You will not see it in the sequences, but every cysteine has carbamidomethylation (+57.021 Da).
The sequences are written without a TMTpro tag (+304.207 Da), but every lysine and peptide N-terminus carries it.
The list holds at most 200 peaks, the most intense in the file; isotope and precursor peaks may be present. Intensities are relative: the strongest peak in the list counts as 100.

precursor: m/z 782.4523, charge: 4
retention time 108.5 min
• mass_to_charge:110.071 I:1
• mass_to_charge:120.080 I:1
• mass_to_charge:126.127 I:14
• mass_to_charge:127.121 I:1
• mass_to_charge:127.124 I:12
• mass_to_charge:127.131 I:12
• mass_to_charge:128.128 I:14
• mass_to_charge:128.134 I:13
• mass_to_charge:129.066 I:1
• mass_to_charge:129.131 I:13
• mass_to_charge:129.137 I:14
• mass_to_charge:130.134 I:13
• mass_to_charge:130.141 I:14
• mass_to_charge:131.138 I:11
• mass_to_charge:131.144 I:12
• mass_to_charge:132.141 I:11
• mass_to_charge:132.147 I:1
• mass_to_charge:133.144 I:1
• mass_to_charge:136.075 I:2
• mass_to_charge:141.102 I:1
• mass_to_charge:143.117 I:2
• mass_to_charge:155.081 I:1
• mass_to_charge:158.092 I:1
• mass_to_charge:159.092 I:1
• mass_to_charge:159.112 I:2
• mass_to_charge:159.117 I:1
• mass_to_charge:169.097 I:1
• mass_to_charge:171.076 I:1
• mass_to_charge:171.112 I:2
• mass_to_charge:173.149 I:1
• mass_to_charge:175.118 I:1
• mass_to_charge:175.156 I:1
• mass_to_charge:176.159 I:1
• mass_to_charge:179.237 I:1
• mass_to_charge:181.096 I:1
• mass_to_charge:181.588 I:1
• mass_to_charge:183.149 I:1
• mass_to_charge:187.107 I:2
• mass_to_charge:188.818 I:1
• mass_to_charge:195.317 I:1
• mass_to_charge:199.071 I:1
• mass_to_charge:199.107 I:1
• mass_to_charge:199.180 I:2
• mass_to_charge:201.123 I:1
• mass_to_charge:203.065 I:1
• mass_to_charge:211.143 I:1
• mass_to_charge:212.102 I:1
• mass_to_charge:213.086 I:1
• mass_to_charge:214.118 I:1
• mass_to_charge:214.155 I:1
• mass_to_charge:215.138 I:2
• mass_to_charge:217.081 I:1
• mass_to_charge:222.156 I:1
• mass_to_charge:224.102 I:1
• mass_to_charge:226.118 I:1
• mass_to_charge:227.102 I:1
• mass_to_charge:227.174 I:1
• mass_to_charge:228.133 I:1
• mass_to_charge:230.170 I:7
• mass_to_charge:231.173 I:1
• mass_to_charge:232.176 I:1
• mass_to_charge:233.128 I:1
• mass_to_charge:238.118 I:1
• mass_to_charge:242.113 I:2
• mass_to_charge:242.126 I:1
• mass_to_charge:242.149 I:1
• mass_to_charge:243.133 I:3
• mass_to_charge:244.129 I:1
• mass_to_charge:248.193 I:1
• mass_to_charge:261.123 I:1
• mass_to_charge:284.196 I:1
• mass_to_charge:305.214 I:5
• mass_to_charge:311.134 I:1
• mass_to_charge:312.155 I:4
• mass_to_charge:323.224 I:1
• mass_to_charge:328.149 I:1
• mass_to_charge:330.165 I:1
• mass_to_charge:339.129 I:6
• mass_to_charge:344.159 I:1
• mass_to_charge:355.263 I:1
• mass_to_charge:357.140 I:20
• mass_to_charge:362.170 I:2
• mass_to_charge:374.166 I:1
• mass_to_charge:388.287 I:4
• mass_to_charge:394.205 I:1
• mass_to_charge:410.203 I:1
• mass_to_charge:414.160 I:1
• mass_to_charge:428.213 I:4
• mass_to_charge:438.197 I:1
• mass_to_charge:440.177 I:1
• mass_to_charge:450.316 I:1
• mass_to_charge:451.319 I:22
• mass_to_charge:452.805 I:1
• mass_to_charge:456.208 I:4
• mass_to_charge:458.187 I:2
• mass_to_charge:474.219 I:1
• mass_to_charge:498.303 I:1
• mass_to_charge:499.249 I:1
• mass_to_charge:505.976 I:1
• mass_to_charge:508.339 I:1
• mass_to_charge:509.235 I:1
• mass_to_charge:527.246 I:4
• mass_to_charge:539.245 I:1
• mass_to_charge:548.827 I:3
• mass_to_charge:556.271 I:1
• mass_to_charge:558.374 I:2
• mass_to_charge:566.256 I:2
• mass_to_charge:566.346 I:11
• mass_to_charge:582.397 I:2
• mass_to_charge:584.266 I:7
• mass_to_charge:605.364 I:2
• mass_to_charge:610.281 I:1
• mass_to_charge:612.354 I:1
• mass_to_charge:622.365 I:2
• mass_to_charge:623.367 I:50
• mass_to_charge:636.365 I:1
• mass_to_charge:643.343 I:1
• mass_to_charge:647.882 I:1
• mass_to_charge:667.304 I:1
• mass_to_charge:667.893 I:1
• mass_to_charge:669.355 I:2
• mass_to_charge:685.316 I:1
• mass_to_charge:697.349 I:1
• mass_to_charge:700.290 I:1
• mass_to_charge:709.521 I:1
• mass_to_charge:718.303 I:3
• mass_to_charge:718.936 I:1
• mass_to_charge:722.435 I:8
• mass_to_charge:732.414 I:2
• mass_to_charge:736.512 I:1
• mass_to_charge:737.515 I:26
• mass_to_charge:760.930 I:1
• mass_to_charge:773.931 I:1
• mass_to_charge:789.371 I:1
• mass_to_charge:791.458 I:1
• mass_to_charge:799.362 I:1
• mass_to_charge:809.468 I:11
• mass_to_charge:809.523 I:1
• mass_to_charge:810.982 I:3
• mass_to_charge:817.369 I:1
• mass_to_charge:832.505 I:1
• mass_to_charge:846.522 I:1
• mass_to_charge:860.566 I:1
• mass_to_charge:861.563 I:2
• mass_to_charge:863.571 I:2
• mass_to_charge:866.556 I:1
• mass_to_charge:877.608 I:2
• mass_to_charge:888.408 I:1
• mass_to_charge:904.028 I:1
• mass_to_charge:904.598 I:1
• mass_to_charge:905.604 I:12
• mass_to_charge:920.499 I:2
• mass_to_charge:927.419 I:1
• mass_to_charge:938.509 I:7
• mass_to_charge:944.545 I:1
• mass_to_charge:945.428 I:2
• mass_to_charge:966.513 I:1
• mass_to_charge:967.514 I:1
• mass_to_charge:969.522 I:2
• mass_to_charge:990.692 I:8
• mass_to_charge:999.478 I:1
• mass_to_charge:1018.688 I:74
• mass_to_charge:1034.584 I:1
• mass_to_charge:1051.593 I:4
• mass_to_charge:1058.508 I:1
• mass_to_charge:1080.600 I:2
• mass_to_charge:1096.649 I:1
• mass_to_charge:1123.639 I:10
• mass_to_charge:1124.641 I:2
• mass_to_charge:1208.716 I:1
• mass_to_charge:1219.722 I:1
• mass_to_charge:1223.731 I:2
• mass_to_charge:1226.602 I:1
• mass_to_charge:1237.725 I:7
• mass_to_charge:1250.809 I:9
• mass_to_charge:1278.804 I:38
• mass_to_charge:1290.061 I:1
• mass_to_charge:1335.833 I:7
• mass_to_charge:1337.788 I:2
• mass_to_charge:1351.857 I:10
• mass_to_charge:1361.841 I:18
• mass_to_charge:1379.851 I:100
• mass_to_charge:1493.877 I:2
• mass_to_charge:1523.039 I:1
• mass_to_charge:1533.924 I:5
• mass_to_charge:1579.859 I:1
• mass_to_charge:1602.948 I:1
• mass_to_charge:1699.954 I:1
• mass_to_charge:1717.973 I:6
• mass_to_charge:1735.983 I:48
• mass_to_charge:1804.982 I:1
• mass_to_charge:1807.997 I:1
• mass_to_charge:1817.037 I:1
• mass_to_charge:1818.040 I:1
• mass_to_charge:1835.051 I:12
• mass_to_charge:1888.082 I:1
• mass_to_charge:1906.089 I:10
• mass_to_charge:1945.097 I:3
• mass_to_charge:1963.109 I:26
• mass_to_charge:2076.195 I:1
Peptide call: KPALPYTPGSDVAGIIESVGDK
Chance of being right: 0.99
Modifications: only the fixed ones
Molecular formula: C123[13C]21H235N27[15N]6O42
Monoisotopic mass: 3125.7794 Da
Precursor error: +0.2 ppm
Bond coverage: 19 of 21
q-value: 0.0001
Species: Mus musculus
Residues whose order the peaks leave open: P2-A3, P8-G9
Assignments: [(1379.851, "b7"), (1018.688, "b4"), (623.367, "y3"), (1735.983, "b11"), (1278.804, "b6"), (1963.109, "b14"), (737.515, "b1"), (451.319, "y1"), (357.140, "int(PGSD)"), (1361.841, "b7-H2O"), (130.141, "tag reporter"), (126.127, "tag reporter"), (129.137, "tag reporter"), (128.128, "tag reporter"), (130.134, "tag reporter"), (128.134, "tag reporter"), (129.131, "tag reporter"), (127.124, "tag reporter"), (131.144, "tag reporter"), (127.131, "tag reporter"), (1835.051, "b12"), (905.604, "b3"), (566.346, "y2"), (809.468, "y5"), (131.138, "tag reporter"), (132.141, "tag reporter"), (1906.089, "b13"), (1351.857, "a7"), (1250.809, "a6"), (990.692, "a4"), (722.435, "y4"), (938.509, "y6"), (1717.973, "b11-H2O"), (305.214, "cleaved tag"), (1533.924, "b9"), (456.208, "int(PGSDV)"), (527.246, "int(PGSDVA)"), (312.155, "int(IES-H2O)"), (1051.593, "y7"), (243.133, "int(IE)"), (1945.097, "b14-H2O"), (810.982, "b10 2+"), (362.170, "int(PYT)"), (242.113, "int(PGS)"), (159.112, "int(SV-CO)"), (877.608, "a3"), (920.499, "y6-H2O"), (143.117, "int(VA-CO)"), (171.112, "int(VA)"), (187.107, "int(SV)"), (558.374, "b5 2+"), (136.075, "immonium Y"), (215.138, "int(IE-CO)"), (199.180, "int(II-CO)"), (709.521, "a1"), (2076.195, "b15"), (1602.948, "b10-H2O"), (330.165, "int(IES)"), (1818.040, "b12-NH3"), (155.081, "int(PG)"), (261.123, "int(PY)"), (199.107, "int(TP)"), (199.071, "int(ES-H2O)"), (1817.037, "b12-H2O"), (791.458, "y5-H2O"), (233.128, "int(PY-CO)"), (242.149, "int(AGI)"), (1888.082, "b13-H2O"), (224.102, "int(PGS-H2O)"), (344.159, "int(PYT-H2O)"), (643.343, "int(PALPYT)"), (284.196, "int(GII)"), (228.133, "int(VAG)"), (227.174, "int(II)"), (169.097, "int(PA)"), (183.149, "int(LP-CO)"), (217.081, "int(ES)"), (226.118, "int(SVG-H2O)"), (203.065, "int(SD)"), (944.545, "b13-H2O 2+"), (211.143, "int(LP)"), (132.147, "tag reporter"), (127.121, "tag reporter"), (181.096, "int(TP-H2O)"), (129.066, "int(AG)"), (244.129, "int(SVG)"), (133.144, "tag reporter"), (141.102, "int(PA-CO)")]

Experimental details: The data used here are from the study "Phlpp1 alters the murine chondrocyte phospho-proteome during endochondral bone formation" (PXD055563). The origin of the sample is Mus musculus. Sample conditions: material: chondrocytes; extract: total protein (unenriched); fraction: 11. Enzyme used for proteolysis: trypsin. MS used: Orbitrap Fusion Lumos.